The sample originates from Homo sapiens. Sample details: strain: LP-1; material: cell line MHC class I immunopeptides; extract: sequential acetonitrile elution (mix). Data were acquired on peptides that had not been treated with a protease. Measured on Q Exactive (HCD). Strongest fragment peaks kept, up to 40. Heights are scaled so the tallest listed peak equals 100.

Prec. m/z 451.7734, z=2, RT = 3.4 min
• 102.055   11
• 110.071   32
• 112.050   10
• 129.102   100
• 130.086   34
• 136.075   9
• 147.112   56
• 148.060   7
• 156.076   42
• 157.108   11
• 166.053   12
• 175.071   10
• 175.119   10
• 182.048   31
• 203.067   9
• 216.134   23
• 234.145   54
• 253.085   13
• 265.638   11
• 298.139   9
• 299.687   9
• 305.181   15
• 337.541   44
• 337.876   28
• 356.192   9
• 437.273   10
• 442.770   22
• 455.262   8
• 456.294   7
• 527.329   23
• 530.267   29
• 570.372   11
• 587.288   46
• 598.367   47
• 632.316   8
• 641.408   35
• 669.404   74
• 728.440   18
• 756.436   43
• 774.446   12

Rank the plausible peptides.
RISVAAASK 99%

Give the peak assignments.
129.102 -> y(1)-H2O, 669.404 -> b(7), 147.112 -> y(1), 234.145 -> y(2), 598.367 -> b(6), 756.436 -> b(8), 641.408 -> a(7), 130.086 -> y(1)-NH3, 527.329 -> b(5), 216.134 -> y(2)-H2O, 442.770 -> parent-H2O++, 728.440 -> a(8), 305.181 -> y(3), 570.372 -> a(6), 299.687 -> b(6)++, 456.294 -> b(4)

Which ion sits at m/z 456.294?
Assignment for m/z 456.294: b(4), i.e. the first 4 residues (RISV), charge 1+.